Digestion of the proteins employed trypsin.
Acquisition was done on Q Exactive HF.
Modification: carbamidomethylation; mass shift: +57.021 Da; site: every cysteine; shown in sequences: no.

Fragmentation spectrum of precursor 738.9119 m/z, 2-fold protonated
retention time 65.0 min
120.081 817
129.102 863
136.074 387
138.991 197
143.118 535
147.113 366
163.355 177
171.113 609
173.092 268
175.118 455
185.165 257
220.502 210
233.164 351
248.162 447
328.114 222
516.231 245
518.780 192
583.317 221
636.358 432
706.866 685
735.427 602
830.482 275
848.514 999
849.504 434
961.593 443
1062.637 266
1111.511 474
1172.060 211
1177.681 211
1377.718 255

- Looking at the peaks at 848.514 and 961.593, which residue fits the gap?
  The interval measures 113.079 and matches leucine or isoleucine (L/I), residue mass 113.084.

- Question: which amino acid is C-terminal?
  The residue is lysine (K).

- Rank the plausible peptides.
  VAEDTIIVTSSLTK (high)

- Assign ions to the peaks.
  129.102 (y1-H2O+) | 143.118 (a2+) | 147.113 (y1+) | 171.113 (b2+) | 248.162 (y2+) | 516.231 (b5+) | 636.358 (y6+) | 735.427 (y7+) | 848.514 (y8+) | 961.593 (y9+) | 1062.637 (y10+) | 1177.681 (y11+)

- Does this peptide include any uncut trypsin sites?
  No, none.

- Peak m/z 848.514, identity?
  The peak at m/z 848.514 is the ion y8+, which here means the last 8 residues (IVTSSLTK), charge 1+.